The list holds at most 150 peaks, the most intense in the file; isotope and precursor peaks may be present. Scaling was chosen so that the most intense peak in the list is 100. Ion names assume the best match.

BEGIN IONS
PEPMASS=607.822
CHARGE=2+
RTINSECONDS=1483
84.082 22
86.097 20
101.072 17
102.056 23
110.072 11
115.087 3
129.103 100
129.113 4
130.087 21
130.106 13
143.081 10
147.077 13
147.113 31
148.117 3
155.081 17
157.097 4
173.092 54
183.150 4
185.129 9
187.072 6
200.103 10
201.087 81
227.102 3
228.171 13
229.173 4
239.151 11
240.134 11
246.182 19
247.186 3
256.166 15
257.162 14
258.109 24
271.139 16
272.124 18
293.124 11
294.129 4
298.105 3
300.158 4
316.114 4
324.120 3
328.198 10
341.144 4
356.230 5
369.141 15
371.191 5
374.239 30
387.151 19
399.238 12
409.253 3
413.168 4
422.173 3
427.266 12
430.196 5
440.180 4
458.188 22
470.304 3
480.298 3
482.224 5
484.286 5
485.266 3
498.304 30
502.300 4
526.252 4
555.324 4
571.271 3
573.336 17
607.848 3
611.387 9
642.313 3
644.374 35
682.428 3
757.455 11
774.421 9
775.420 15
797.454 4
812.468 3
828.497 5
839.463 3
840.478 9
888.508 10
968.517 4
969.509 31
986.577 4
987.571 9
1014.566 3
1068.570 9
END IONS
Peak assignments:
147.08 → y2+ +GA
374.24 → y4+ +KV
502.30 → y5+ +Q
573.34 → y6+ +A
644.37 → y7+ +A
757.46 → y8+ +I
828.50 → y9+ +A
1014.57 → y11+ +AD
201.09 → b2+ +AE
272.12 → b3+ +A
387.15 → b4+ +D
458.19 → b5+ +A
571.27 → b6+ +I
642.31 → b7+ +A
969.51 → b10+ +AQK
1068.57 → b11+ +V
356.23 → y4-H2O+
485.27 → y5-NH3+
369.14 → b4-H2O+
440.18 → b5-H2O+
173.09 → a2+
430.20 → a5+
256.17 → internal AIA
258.11 → internal ADA
271.14 → internal AAQ
298.11 → internal EAD-H2O
300.16 → internal DAI
316.11 → internal EAD
328.20 → internal AQK
371.19 → internal ADAI
399.24 → internal AAQK
427.27 → internal AQKV
84.08 → immonium K-NH3
86.10 → immonium L/I
101.07 → immonium Q
102.06 → immonium E
Putative peptide: AEADAIAAQKVGA [99%]
Share of listed intensity explained: 54%; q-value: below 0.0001; Residues whose order the peaks leave open: A1-E2, G12-A13

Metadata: organism=Microbacterium sp. Experimental condition: strain: HG3. Digestion protease: trypsin. Data were collected on Q Exactive HF.